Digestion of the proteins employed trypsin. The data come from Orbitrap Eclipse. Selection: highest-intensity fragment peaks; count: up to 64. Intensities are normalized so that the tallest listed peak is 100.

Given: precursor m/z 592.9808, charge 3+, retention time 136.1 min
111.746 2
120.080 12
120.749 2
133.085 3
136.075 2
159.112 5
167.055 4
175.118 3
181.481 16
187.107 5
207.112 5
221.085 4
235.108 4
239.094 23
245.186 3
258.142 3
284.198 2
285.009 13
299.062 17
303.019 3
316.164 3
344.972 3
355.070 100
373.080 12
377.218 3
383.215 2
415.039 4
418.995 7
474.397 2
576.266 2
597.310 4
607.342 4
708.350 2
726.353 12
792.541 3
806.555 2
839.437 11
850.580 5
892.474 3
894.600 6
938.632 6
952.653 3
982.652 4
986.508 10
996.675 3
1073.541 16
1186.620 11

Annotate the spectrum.
y1 (175.118), y3 (383.215), y5 (597.310), y6 (726.353), y7 (839.437), y8 (986.508), y9 (1073.541), y10 (1186.620), b2 (187.107), b3-H2O (316.164), a2 (159.112), int GIL (284.198), imm. F (120.080)

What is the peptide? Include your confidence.
1. VSFSGILSFIEDVAHR [very high]

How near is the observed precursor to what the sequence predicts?
Theoretical m/z 592.9808; mass error 0.0 ppm.

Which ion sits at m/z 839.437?
m/z 839.437: y7, the last 7 residues (IEDVAHR), charge 1+.

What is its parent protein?
tRNA N6-adenosine threonylcarbamoyltransferase (OSGEP, Q9NPF4), residues 202 to 217.

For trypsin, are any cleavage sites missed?
No missed cleavages.